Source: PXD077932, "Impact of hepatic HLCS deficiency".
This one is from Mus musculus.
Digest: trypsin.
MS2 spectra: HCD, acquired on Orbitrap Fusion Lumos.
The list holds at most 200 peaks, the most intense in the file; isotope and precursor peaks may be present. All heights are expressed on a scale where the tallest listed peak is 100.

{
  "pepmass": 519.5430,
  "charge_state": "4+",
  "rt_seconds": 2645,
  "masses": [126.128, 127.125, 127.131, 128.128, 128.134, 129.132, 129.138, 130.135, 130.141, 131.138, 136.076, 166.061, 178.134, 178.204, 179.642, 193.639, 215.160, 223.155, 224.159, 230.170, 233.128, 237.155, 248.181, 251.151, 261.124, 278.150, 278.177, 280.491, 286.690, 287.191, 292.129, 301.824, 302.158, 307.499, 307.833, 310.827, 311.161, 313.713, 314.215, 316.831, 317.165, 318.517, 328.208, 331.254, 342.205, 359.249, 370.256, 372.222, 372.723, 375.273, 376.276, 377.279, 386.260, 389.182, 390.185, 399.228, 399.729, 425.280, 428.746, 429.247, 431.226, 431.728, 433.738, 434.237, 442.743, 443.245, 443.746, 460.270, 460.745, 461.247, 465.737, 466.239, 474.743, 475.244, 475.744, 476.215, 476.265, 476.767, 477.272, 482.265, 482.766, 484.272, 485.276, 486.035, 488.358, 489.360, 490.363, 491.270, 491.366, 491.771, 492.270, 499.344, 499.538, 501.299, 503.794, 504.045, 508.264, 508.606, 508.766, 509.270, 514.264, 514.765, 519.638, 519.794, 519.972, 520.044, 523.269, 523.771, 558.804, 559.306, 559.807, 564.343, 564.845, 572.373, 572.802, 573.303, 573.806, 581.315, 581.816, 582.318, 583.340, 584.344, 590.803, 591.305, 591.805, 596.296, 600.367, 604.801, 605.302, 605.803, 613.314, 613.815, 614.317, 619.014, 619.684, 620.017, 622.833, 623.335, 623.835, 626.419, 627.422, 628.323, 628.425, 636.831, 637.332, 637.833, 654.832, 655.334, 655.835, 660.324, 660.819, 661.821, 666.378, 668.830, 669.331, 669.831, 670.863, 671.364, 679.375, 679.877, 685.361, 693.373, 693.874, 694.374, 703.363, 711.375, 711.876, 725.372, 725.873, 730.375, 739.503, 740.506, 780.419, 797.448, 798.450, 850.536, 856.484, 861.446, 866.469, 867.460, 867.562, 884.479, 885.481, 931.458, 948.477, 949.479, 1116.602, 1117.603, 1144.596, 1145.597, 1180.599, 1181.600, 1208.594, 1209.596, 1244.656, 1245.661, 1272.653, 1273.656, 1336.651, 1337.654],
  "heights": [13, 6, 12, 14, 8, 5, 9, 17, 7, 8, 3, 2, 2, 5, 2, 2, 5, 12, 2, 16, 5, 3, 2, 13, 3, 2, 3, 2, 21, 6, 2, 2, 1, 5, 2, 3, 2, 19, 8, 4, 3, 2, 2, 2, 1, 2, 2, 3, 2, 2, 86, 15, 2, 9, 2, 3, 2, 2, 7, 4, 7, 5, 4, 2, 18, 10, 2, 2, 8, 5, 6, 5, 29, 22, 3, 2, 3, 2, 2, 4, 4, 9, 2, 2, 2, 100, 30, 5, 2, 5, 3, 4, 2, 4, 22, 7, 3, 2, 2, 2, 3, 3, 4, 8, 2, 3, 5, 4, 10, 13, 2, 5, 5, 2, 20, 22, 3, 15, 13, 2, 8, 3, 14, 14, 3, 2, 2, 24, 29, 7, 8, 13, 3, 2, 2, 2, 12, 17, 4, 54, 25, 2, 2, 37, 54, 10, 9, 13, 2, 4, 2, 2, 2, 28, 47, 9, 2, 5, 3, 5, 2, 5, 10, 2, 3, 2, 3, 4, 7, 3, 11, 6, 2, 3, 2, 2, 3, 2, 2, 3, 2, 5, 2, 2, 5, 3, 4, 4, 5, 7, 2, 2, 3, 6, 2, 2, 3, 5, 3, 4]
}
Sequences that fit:
- (tmt)-RDVM(ox)NSPYQIHIK(tmt): confident, 99%
Formula: C86[13C]8H153N23[15N]2O25S | Monoisotopic mass: 2074.1399 Da | Precursor error: +1.4 ppm | Share of listed intensity explained: 52% | Cleavages seen: 11 of 12 | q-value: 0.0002 | From protein: Bile acid-CoA:amino acid N-acyltransferase (Baat, Q91X34) | Protein positions: 94-106 | Precursor neutral mass: 2074.143 Da | Order taken from the database: M4-N5
Annotation: 489.360 y2, 376.276 y1, 626.419 y3, 490.363 y2 13C, 474.743 b6++, 605.302 b8++ 13C, 668.830 b9++, 627.422 y3 13C, 604.801 b8++, 475.244 b6++ 13C, 313.713 y3++, 130.135 reporter ion, 230.170 whole tag, 377.279 y1 13C, 128.128 reporter ion, 126.128 reporter ion, 251.151 b2++, 127.131 reporter ion, 739.503 y4, 389.182 internal PYQ, 484.272 b2-NH3, 129.138 reporter ion, 314.215 y3++ 13C, 128.134 reporter ion, 583.340 b3-NH3, 131.138 reporter ion, 605.803 b8++ 13C2, 431.226 b5++, 1145.597 b8-CH4SO 13C, 130.141 reporter ion, 740.506 y4 13C, 465.737 b6-H2O++, 127.125 reporter ion, 564.845 y7++ 13C, 431.728 b5++ 13C, 129.132 reporter ion, 884.479 b6-CH4SO, 1144.596 b8-CH4SO, 523.269 b7++, 564.343 y7++, 466.239 b6-H2O++ 13C, 948.477 b6, 233.128 internal PY-CO, 501.299 b2, 523.771 b7++ 13C, 725.372 b10++, 1208.594 b8, 261.124 internal PY, 475.744 b6++ 13C2, 514.264 b7-H2O++, 1272.653 b9-CH4SO, 584.344 b3-NH3 13C, 514.765 b7-H2O++ 13C, 136.076 imm Y, 949.479 b6 13C, 797.448 b5-CH4SO, 730.375 b4-NH3, 1336.651 b9, 1181.600 a8 13C, 572.373 a3, 390.185 internal PYQ 13C, 931.458 b6-NH3, 1180.599 a8, 885.481 b6-CH4SO 13C, 292.129 internal YQ, 628.425 y3 13C2, 476.215 internal SPYQ, 491.366 y2 13C2, 850.536 y5-NH3, 370.256 y4++, 867.562 y5, 193.639 b1++, 798.450 b5-CH4SO 13C, 861.446 b5, 485.276 b2-NH3 13C, 600.367 b3, 359.249 y1-NH3